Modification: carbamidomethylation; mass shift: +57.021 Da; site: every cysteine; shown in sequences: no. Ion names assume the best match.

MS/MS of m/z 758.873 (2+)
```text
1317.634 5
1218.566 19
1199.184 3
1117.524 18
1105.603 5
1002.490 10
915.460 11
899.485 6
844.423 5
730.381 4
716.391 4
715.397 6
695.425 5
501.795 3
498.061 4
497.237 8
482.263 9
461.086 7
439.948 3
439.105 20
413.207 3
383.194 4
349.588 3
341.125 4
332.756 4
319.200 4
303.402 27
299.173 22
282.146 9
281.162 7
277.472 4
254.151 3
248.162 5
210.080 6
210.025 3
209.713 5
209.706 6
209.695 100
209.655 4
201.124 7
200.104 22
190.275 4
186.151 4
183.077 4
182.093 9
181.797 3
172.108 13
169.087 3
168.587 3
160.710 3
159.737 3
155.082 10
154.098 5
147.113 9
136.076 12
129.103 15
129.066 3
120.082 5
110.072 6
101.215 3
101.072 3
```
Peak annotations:
y1: 147.113
y2: 248.162
y3: 319.200
y4: 482.263
y6: 730.381
y7: 844.423
y8: 915.460
y9: 1002.490
y10: 1117.524
y11: 1218.566
y12: 1317.634
b2: 200.104
b3: 299.173
y1-H2O: 129.103
b2-H2O: 182.093
b2-NH3: 183.077
b3-H2O: 281.162
b3-NH3: 282.146
b4-NH3: 383.194
b5-H2O: 497.237
a1: 101.072
a2: 172.108
int. VT: 201.124
immonium F: 120.082
immonium Y: 136.076
Suggested sequence: QAVTN[Deamidated]SANTFYATK (99%)
Monoisotopic mass: 1515.7205 Da
Cleavages seen: 11 of 13
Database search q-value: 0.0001
Taxon: Drosophila melanogaster
Order not shown by the fragments: Q1-A2, T9-F10

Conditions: Sample origin: Drosophila melanogaster. Proteins were proteolysed with trypsin. Fragmented using HCD.